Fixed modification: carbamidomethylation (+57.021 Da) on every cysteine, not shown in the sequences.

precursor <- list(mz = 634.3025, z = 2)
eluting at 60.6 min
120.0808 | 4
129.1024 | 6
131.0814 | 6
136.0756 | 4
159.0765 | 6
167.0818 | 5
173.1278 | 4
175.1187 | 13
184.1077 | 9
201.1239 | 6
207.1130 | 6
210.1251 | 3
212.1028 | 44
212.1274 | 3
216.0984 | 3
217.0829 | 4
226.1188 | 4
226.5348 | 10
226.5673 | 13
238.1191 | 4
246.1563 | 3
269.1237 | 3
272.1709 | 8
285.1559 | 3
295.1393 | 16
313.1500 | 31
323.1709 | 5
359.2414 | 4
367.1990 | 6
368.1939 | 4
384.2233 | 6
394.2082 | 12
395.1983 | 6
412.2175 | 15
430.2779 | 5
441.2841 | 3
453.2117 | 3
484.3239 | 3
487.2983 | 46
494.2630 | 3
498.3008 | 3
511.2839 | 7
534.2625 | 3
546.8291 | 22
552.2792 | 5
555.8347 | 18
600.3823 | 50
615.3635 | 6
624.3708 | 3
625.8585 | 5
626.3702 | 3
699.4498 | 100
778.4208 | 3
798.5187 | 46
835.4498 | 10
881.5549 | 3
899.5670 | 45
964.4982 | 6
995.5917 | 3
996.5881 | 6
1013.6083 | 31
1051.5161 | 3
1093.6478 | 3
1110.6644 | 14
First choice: TDSEGYMLVPR
Certainty: strong, 90%
PTMs: none | Mass error: -0.8 ppm | Explained intensity: 8% | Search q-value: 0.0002 | Protein match: DUF4382 domain-containing protein (Ferpe_0803, H9UBM6)
Identified fragments:
- y(1), 175.12
- y(2), 272.17
- y(4), 484.32
- y(5), 615.36
- y(6), 778.42
- y(7), 835.45
- y(8), 964.50
- y(9), 1051.52
- b(2), 217.08
- imm. Y, 136.08
Further peaks fit a co-eluting peptide: GTPNTVVLGAIAR (2+), giving b(2) 159.08, y(2) 246.16, y(3) 359.24, y(4) 430.28, y(5) 487.30, y(6) 600.38, y(7) 699.45, y(8) 798.52, y(9) 899.57, y(10) 1013.61, y(11) 1110.66

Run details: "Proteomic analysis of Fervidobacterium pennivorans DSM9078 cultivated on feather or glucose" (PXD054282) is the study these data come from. The sample originates from Fervidobacterium pennivorans DSM 9078. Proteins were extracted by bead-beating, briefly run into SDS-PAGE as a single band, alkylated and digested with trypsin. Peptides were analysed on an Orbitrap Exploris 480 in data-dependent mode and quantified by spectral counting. Sample conditions: strain: DSM 9078; genome: CP003260. Cleavage enzyme: trypsin. What were the spectra measured on? Orbitrap Exploris 480.